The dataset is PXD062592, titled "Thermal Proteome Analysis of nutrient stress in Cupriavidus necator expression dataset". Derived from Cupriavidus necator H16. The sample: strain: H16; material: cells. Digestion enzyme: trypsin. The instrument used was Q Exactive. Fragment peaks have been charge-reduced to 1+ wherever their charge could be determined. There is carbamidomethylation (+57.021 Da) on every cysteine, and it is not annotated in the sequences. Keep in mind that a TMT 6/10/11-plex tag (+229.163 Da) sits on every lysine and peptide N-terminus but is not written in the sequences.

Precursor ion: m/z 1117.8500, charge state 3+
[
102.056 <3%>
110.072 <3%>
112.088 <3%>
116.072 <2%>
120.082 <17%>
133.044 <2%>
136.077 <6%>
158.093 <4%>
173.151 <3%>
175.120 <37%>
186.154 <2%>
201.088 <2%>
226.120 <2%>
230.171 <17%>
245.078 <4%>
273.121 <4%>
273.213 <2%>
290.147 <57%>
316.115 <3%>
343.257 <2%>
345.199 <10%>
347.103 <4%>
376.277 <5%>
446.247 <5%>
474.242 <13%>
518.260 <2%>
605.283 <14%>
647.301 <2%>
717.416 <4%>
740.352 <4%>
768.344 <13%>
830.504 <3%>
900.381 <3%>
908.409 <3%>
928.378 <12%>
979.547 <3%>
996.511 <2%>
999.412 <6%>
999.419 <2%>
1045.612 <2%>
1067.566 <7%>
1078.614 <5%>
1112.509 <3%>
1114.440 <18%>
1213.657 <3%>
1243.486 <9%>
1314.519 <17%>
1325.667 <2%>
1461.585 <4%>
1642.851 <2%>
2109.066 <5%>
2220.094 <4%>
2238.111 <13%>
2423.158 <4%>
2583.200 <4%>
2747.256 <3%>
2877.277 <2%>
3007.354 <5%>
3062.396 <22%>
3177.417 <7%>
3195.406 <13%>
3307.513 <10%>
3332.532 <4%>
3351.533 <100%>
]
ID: DEMYCADEAFFTGTAAEVTPIRELDDR (secure)
Elemental formula: C141[13C]4H220N35[15N]O51S2; Matched intensity: 83%; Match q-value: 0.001; Species: Cupriavidus necator; Order not fixed by the main ion series: F11-T12, G13-E17, V18-R22, L24-D25
Matched peaks: [(102.06, "imm. E"), (112.09, "imm. R-NH3"), (120.08, "imm. F"), (133.04, "imm. C(cam)"), (136.08, "imm. Y"), (158.09, "y(1)-NH3"), (175.12, "y(1)"), (201.09, "EA internal"), (230.17, "whole tag"), (245.08, "DE internal"), (273.12, "y(2)-NH3"), (290.15, "y(2)"), (316.12, "ADE internal"), (345.20, "b(1)"), (347.10, "CAD internal"), (446.25, "a(2)"), (474.24, "b(2)"), (518.26, "y(4)"), (605.28, "b(3)"), (647.30, "y(5)"), (740.35, "a(4)"), (768.34, "b(4)"), (900.38, "a(5)"), (928.38, "b(5)"), (996.51, "y(8)-NH3"), (999.41, "b(6)"), (1114.44, "b(7)"), (1213.66, "y(10)"), (1243.49, "b(8)"), (1314.52, "b(9)"), (1325.67, "y(11)-NH3"), (1461.59, "b(10)"), (1642.85, "y(15)"), (2109.07, "y(19)"), (2220.09, "y(20)-H2O"), (2238.11, "y(20)"), (2747.26, "y(24)"), (3007.35, "y(26)"), (3062.40, "b(25)"), (3177.42, "b(26)"), (3351.53, "p")]